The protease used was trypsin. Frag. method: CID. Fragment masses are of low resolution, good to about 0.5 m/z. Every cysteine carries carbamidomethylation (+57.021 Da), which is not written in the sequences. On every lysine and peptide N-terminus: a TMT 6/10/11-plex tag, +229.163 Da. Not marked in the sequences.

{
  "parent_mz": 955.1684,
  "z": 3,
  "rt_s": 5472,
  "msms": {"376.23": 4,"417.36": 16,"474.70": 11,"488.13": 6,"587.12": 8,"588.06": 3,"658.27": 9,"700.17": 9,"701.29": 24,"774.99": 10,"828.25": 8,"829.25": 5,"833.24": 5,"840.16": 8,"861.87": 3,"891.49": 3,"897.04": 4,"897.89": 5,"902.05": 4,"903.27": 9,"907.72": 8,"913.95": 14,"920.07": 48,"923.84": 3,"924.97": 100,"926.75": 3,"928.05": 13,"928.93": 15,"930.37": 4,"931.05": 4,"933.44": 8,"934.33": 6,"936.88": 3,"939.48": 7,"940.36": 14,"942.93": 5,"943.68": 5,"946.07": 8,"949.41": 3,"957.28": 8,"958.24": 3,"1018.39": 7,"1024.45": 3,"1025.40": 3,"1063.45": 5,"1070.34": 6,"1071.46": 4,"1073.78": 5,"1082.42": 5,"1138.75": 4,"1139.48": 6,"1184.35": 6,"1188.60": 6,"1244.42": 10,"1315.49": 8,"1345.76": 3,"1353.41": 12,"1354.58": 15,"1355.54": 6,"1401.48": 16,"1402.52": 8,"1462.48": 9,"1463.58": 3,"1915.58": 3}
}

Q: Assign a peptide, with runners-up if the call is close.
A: EEVLQELNMFPQLDDEATRK [very high, 99%]

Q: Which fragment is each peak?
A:
376.23 y1
417.36 y5++
474.70 y6++
488.13 b2
587.12 b3
588.06 b3 M+1
658.27 b9++
700.17 b4
701.29 y10++
774.99 y11++
828.25 b5
829.25 b5 M+1
833.24 y5
840.16 y12++
930.37 y6-H2O
940.36 b6-NH3
957.28 b6
1018.39 y15++
1063.45 y7
1070.34 b7
1082.42 y16++
1138.75 y17++
1184.35 b8
1188.60 y18++
1315.49 b9
1401.48 y10
1402.52 y10 M+1
1462.48 b10
1463.58 b10 M+1